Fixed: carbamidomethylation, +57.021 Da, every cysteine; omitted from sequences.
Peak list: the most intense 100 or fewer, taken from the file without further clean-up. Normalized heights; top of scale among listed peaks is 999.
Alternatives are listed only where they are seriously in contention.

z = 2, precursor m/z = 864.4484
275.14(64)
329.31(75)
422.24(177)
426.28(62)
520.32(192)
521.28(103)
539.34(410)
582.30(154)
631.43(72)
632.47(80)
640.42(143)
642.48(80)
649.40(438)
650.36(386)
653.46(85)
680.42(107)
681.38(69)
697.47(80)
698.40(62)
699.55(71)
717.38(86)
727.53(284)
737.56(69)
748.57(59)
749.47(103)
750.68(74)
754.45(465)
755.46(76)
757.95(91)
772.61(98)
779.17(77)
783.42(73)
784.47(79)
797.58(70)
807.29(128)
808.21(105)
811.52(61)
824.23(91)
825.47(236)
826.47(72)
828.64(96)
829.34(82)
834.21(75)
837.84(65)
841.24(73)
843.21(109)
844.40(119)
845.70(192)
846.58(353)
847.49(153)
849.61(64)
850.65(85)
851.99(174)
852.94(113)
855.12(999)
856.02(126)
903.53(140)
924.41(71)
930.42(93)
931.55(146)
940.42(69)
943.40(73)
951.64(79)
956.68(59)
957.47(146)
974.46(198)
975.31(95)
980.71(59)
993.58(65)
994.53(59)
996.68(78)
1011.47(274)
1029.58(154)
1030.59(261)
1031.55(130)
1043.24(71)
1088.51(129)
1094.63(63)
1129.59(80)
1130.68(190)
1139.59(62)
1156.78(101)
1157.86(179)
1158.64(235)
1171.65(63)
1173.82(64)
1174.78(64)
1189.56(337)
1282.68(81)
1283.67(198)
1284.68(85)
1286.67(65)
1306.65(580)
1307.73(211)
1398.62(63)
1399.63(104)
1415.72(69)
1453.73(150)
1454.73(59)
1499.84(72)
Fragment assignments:
- 855.12: precursor-H2O 2+
- 754.45: y7
- 539.34: y5
- 1189.56: b10
- 1011.47: y9
- 825.47: y8
- 974.46: b8
- 957.47: b8-NH3
- 640.42: y6
- 903.53: b7
- 1088.51: b9
- 1399.63: b12
- 975.31: b8 isotope
- 757.95: y13 2+
- 717.38: b6
- 755.46: y7 isotope
- 329.31: y3
- 826.47: y8 isotope
- 1415.72: y12
- 993.58: y9-H2O
- 1171.65: b10-H2O
- 1398.62: y12-NH3
- 1139.59: y10
Call: NVVEFQWANTPLGPR
Certainty: 99%
PTMs: none
Formula: C79H118N22O22
Error: +1.8 ppm
Share of listed intensity explained: 32%
Bonds covered: 9 of 14
Neutral mass: 1726.882 Da
Residues whose order the peaks leave open: N1-V2, E4-F5, P11-L12, G13-R15

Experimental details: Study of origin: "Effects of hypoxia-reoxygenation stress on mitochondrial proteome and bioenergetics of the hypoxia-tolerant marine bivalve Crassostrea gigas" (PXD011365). The biological material was derived from Magallana gigas. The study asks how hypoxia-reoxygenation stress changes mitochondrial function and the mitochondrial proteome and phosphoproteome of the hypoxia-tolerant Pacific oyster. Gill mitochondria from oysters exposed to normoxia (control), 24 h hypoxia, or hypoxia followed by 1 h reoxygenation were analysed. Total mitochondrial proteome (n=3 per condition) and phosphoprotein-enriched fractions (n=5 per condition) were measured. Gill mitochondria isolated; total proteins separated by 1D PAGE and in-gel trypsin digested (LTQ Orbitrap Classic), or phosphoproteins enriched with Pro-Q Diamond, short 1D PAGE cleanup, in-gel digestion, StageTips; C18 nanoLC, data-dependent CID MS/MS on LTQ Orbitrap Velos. The proteins were cleaved with trypsin. Expect fragment mass errors of up to 0.5 m/z.